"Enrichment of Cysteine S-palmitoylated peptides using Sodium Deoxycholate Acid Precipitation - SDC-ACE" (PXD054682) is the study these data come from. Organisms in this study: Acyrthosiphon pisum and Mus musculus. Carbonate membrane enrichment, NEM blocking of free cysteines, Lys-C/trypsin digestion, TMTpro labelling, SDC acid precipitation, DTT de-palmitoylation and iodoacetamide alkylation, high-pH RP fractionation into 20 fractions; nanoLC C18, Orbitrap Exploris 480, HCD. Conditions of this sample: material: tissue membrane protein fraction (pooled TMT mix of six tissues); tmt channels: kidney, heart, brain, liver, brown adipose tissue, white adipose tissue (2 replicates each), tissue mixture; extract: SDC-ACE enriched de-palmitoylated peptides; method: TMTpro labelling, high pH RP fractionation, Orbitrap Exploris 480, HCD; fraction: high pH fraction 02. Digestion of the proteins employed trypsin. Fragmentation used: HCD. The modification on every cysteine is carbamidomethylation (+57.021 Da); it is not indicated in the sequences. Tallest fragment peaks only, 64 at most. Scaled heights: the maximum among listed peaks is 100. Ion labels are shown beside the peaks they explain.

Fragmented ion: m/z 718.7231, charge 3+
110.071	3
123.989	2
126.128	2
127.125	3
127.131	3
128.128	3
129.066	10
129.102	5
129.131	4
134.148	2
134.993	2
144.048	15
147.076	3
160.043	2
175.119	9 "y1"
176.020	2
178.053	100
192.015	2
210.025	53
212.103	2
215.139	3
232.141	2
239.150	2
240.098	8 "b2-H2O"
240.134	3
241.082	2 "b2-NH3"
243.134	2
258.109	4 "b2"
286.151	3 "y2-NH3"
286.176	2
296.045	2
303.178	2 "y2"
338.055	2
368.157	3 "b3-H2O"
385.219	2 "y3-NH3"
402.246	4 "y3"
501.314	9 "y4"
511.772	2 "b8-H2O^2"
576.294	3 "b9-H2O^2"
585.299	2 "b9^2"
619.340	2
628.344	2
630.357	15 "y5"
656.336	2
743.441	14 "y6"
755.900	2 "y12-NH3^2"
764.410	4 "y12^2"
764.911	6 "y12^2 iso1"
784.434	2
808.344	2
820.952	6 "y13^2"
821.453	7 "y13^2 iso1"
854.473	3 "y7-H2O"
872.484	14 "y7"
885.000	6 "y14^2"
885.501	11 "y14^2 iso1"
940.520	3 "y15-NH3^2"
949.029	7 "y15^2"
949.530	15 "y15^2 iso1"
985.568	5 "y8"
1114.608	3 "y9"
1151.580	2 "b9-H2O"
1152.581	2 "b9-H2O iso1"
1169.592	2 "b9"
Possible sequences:
1) EQQKIRQEEIEIEVVQR | 99%
PTMs: none
Chemical formula: C91H156N28O32
Theoretical neutral mass: 2153.1440 Da
Mass error: +1.6 ppm
Protein: Flotillin-2 (Flot2, Q60634)
Taxon: Mus musculus
Neutral mass: 2153.147 Da
Residues the ladder does not order: E1-Q2, R6-E8